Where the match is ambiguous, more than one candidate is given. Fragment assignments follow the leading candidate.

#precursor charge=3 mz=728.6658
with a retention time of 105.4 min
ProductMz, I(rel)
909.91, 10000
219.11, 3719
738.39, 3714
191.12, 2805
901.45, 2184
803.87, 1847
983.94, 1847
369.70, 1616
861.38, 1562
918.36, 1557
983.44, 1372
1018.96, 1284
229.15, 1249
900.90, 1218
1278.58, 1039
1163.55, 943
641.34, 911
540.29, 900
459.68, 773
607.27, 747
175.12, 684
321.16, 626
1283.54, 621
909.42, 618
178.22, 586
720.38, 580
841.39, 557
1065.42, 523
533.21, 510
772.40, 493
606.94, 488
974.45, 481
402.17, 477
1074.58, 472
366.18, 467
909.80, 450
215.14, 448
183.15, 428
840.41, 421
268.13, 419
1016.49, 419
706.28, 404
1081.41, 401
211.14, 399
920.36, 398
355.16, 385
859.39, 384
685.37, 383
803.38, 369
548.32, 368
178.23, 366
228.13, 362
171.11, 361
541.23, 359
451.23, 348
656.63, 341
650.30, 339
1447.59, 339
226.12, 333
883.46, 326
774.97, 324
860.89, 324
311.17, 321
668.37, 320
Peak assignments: [(175.12, "y1"), (191.12, "a2"), (219.11, "b2"), (366.18, "b3"), (369.70, "y6^2+"), (451.23, "y7^2+"), (540.29, "y4"), (541.23, "int PN(deam)GRN(deam)"), (606.94, "y15^3+"), (607.27, "y15^3+ 13C"), (641.34, "y5"), (720.38, "y6-H2O"), (738.39, "y6"), (803.87, "y13^2+"), (861.38, "y14^2+"), (900.90, "y15-H2O^2+"), (901.45, "y7"), (909.91, "y15^2+"), (983.44, "y16^2+"), (983.94, "y16^2+ 13C"), (1016.49, "y8"), (1018.96, "y17^2+"), (1163.55, "y9"), (1278.58, "y10"), (1283.54, "b11")]
Peptide call: FAFPN(deam)GRN(deam)DFDYPTFFAR
Match confidence: very strong, 98%
Modifications: deamidation on N5 and deamidation on N8
Elemental formula: C104H134N24O29
Mass error: +0.3 ppm
Intensity explained: 69%
Backbone bonds with an ion: 13 of 17
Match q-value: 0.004
From protein: Galactosylceramide sulfotransferase (GAL3ST1, Q99999)
Protein positions: 106-123
Protein's organism: Homo sapiens
Precursor neutral mass: 2182.976 Da
Residues the ladder does not order: G6-N8, F15-A17

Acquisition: Sample source (organism): Homo sapiens. Digestion was done with trypsin. Spectra were recorded on Orbitrap Fusion Lumos using HCD fragmentation.